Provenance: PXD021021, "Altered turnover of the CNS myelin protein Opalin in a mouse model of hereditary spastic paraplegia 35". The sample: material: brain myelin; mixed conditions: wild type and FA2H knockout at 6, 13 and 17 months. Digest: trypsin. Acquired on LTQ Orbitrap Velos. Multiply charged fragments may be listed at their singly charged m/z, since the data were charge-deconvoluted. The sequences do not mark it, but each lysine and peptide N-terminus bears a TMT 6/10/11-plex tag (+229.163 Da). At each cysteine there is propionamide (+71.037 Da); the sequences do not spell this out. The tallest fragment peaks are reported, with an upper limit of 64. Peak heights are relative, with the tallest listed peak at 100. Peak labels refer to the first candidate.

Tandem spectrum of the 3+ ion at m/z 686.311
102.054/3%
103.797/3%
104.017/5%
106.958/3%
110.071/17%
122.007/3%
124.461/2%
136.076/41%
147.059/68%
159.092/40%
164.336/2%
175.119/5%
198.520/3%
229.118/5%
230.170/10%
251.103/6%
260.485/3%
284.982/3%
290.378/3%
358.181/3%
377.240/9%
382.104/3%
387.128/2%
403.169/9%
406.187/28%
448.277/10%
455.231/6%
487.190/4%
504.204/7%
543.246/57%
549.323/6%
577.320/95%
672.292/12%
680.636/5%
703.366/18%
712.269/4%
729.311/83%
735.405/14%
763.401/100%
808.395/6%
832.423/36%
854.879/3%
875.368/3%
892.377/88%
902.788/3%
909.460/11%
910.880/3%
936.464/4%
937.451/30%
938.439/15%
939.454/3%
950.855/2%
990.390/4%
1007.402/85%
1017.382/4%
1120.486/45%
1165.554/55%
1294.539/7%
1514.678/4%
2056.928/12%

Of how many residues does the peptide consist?
Residues: 14.

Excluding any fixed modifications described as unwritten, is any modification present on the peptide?
The answer is no.

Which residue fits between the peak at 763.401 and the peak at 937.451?
Gap: 174.050 | Match: cysteine (C) with propionamide | Residue mass: 174.046

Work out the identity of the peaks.
102.054 immonium E, 110.071 immonium H, 136.076 immonium Y, 159.092 immonium W, 175.119 y1, 229.118 LD internal, 230.170 intact tag, 377.240 b1, 406.187 y3, 448.277 b2, 504.204 y8++, 543.246 y4, 549.323 a3, 577.320 b3, 672.292 y5, 680.636 prec-NH3+++, 729.311 y6, 735.405 a4, 763.401 b4, 854.879 b12++, 892.377 y7, 937.451 b5, 1007.402 y8, 1120.486 y9, 1165.554 b7, 1294.539 y10, 1514.678 b10, 2056.928 prec

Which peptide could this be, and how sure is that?
1) FAEWCLDYGEHGCR, 0.99

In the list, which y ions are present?
y1, y3, y4, y5, y6, y7, y8, y9 and y10.

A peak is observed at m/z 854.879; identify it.
Ion: b12++. m/z: 854.879. Corresponds to the first 12 residues (FAEWCLDYGEHG), charge 2+.

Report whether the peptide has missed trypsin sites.
No, none.